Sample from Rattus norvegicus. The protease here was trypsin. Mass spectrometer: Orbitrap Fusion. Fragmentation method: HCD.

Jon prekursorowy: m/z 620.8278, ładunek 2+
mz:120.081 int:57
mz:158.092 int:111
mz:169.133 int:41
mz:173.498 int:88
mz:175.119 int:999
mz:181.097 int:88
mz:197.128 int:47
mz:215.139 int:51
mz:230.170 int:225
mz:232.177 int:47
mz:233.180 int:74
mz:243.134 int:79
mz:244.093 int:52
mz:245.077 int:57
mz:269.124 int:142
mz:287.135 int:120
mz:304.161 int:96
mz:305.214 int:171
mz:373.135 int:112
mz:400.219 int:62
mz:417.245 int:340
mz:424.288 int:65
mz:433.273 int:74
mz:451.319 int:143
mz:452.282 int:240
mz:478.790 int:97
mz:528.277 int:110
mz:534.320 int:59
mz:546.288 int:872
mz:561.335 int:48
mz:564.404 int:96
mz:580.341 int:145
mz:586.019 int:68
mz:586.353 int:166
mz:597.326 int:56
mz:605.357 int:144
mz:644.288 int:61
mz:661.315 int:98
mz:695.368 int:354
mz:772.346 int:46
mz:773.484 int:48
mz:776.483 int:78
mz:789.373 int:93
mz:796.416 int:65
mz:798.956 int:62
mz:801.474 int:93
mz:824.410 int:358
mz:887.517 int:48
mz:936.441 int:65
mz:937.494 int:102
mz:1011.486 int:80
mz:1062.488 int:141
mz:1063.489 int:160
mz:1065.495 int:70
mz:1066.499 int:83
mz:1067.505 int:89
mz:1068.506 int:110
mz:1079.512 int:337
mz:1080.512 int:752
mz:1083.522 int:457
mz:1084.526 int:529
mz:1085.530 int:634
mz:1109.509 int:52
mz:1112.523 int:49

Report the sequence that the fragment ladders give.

With a charge of 2+, the precursor at m/z 620.8278 amounts to 1239.641 Da as a neutral molecule.

Here is the y series, read from the C-terminus and starting from water plus a proton (19.018):
y1 175.119: +156.101 = R
y2 304.161: +129.042 = E
y3 417.245: +113.084 = L/I
y4 546.288: +129.043 = E
y5 661.315: +115.027 = D
y6 789.373: +128.058 = Q
MH+ exceeds the last y ion by 451.28, corresponding to F with the terminal +304.21

The b-ion series, read from the N-terminus, with a start of 1.007 (one proton):
b1 452.282: +451.275 = F with the terminal +304.21
b2 580.341: +128.059 = Q
b3 695.368: +115.027 = D
b4 824.410: +129.042 = E
b5 937.494: +113.084 = L/I
Step from the last b ion to MH+ less water: 285.14 = a gap, perhaps E + R, or V + W

(tmtpro)-FQDELER matches; calculated mass 1239.642 Da. Note that the steps do not separate L from I.

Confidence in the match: near certain
Interpreted peaks: 120.081 [imm F], 158.092 [y1-NH3], 175.119 [y1], 215.139 [internal EL-CO], 243.134 [internal EL], 244.093 [internal QD], 245.077 [internal DE], 287.135 [y2-NH3], 304.161 [y2], 305.214 [tag ion], 373.135 [internal QDE], 400.219 [y3-NH3], 417.245 [y3], 424.288 [a1], 452.282 [b1], 528.277 [y4-H2O], 546.288 [y4], 580.341 [b2], 644.288 [y5-NH3], 661.315 [y5], 695.368 [b3], 772.346 [y6-NH3], 789.373 [y6], 796.416 [a4], 824.410 [b4], 937.494 [b5]